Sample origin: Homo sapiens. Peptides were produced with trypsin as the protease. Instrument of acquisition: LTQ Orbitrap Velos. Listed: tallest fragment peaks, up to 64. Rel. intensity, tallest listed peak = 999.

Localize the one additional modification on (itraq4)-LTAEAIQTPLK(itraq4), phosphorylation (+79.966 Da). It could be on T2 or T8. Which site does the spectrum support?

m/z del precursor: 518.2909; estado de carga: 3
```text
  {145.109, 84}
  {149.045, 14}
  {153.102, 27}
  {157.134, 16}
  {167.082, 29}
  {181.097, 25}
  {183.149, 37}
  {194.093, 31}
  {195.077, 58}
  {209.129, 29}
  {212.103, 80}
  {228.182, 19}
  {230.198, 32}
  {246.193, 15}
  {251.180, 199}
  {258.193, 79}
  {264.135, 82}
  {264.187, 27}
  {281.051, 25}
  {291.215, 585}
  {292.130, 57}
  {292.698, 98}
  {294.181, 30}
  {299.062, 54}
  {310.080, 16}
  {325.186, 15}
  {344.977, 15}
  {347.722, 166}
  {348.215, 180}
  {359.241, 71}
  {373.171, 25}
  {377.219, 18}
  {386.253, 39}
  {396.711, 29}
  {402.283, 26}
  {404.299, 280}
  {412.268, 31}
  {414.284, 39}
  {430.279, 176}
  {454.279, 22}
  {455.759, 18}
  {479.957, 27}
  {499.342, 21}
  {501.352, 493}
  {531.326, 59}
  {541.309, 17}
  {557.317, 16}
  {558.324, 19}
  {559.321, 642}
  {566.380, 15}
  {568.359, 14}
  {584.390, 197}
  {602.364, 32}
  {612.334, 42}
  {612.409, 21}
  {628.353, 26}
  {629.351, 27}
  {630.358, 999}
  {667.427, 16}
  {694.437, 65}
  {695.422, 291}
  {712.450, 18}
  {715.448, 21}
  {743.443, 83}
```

Checked against b3 at 430.279, b4 at 559.321 and b5 at 630.358: T8 fits, no fit for T2. The site of modification is T8; the peptide is (itraq4)-LTAEAIQT(ph)PLK(itraq4).

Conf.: 0.99
Annotated peaks:
| m/z | ion |
|---|---|
| 291.215 | y1 |
| 404.299 | y2 |
| 501.352 | y3 |
| 251.180 | y3(2+) |
| 258.193 | b1 |
| 359.241 | b2 |
| 430.279 | b3 |
| 559.321 | b4 |
| 630.358 | b5 |
| 743.443 | b6 |
| 584.390 | y4-H3PO4 |
| 292.698 | y4-H3PO4(2+) |
| 712.450 | y5-H3PO4 |
| 396.711 | y5-H2O(2+) |
| 412.268 | b3-H2O |
| 541.309 | b4-H2O |
| 230.198 | a1 |
| 402.283 | a3 |
| 531.326 | a4 |
| 602.364 | a5 |
| 715.448 | a6 |
| 310.080 | int(QT(ph)) |
| 373.171 | int(TAEA) |
| 145.109 | cleaved tag |